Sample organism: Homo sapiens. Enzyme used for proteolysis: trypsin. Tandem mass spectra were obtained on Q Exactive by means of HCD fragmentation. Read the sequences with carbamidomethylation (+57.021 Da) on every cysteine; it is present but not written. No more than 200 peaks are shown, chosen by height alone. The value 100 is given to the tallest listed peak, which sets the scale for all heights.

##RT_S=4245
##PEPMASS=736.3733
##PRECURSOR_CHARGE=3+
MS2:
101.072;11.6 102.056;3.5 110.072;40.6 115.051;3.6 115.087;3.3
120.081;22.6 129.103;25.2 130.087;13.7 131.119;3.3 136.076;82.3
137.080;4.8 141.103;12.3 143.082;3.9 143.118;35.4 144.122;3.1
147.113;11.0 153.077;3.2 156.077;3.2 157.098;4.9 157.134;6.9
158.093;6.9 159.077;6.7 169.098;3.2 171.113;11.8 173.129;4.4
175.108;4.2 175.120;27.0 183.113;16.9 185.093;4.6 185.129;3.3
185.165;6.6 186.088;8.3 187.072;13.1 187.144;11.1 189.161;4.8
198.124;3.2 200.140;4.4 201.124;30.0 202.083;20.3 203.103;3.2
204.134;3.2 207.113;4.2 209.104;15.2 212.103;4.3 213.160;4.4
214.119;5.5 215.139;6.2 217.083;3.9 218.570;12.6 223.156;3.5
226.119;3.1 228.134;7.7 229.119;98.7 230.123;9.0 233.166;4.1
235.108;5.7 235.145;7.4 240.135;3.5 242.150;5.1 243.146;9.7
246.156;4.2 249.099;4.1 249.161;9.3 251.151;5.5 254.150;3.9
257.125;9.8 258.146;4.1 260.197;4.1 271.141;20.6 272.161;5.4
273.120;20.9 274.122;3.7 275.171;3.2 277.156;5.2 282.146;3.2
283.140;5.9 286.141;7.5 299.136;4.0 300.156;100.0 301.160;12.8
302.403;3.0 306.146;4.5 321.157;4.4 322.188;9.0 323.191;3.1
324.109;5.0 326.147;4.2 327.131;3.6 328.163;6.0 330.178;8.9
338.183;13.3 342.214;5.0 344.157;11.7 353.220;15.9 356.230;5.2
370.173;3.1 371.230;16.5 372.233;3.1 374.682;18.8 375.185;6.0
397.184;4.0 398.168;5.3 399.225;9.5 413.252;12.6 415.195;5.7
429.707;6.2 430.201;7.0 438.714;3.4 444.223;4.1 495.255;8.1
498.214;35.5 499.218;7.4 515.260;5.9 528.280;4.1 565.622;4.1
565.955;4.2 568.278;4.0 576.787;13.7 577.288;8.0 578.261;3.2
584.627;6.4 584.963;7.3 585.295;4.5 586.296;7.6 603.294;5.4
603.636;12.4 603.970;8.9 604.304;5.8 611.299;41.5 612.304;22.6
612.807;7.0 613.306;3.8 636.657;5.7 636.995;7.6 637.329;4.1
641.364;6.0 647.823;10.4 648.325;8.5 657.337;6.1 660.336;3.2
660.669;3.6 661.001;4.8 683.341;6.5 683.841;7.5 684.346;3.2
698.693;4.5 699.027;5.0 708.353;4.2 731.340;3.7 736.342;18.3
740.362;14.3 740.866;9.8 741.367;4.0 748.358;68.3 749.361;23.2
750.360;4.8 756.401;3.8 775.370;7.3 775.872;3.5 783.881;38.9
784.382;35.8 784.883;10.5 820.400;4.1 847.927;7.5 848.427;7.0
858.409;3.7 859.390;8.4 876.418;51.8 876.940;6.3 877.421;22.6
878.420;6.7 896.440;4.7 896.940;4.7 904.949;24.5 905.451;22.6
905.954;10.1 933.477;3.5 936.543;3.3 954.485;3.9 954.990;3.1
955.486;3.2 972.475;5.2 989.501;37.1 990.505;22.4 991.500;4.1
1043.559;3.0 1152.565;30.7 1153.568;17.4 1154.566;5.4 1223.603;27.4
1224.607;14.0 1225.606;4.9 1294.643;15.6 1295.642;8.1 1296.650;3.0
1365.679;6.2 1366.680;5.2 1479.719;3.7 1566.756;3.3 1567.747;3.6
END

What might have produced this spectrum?
LDAVK[+114.0429]SNAAAYLQHLCYR (99%)

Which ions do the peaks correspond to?
imm(Q) (101.07), imm(H) (110.07), AA-CO internal (115.09), imm(Y) (136.08), imm(Y) iso1 (137.08), AA internal (143.08), AV-CO internal (143.12), AV-CO internal iso1 (144.12), y1-NH3 (158.09), DA-CO internal (159.08), AV internal (171.11), y1 (175.12), NA internal (186.09), DA internal (187.07), a2 (201.12), SN internal (202.08), AY-CO internal (207.11), AAA internal (214.12), HL-CO internal (223.16), b2 (229.12), b2 iso1 (230.12), AY internal (235.11), LQ internal (242.15), YL-CO internal (249.16), HL internal (251.15), NAA internal (257.13), a3 (272.16), SNA internal (273.12), LC internal (274.12), YL internal (277.16), b3-H2O (282.15), DAV internal (286.14), b3 (300.16), b3 iso1 (301.16), AAY internal (306.15), y2-NH3 (321.16), NAAA internal (328.16), K[+114.0429]S internal (330.18), y2 (338.18), VK[+114.0429] internal (342.21), SNAA internal (344.16), a4 (371.23), a4 iso1 (372.23), y5 2+ (374.68), y5 2+ iso1 (375.19), b4 (399.23), AVK[+114.0429] internal (413.25), y6-NH3 2+ (430.20), y6 2+ (438.71), K[+114.0429]SN internal (444.22), y7 2+ (495.26), y3 (498.21), y3 iso1 (499.22), K[+114.0429]SNA internal (515.26), b10 2+ (528.28), y8-NH3 2+ (568.28), y8 2+ (576.79), y8 2+ iso1 (577.29), y4 (611.30), y4 iso1 (612.30), y4 iso2 (613.31), y15 3+ (636.66), y15 3+ iso1 (637.00), y15 3+ iso2 (637.33), b5 (641.36), y10 2+ (647.82), y10 2+ iso1 (648.33), y16 3+ (660.34), y16 3+ iso1 (660.67), y16 3+ iso2 (661.00), y11 2+ (683.34), y11 2+ iso1 (683.84), y11 2+ iso2 (684.35), y12 2+ (740.36), y12 2+ iso1 (740.87), y12 2+ iso2 (741.37), y5 (748.36), y5 iso1 (749.36), y5 iso2 (750.36), y13-NH3 2+ (775.37), y13-NH3 2+ iso1 (775.87), y13 2+ (783.88), y13 2+ iso1 (784.38), y13 2+ iso2 (784.88), y6-NH3 (859.39), y6 (876.42), y6 iso1 (877.42), y6 iso2 (878.42), y14 2+ (904.95), y14 2+ iso1 (905.45), y14 2+ iso2 (905.95), y15 2+ (954.49), y15 2+ iso1 (954.99), y15 2+ iso2 (955.49), y7-NH3 (972.48), y7 (989.50), y7 iso1 (990.51), y7 iso2 (991.50), y8 (1152.57), y8 iso1 (1153.57), y8 iso2 (1154.57), y9 (1223.60), y9 iso1 (1224.61), y9 iso2 (1225.61), y10 (1294.64), y10 iso1 (1295.64), y10 iso2 (1296.65), y11 (1365.68), y11 iso1 (1366.68), y12 (1479.72), y13 (1566.76), y13 iso1 (1567.75)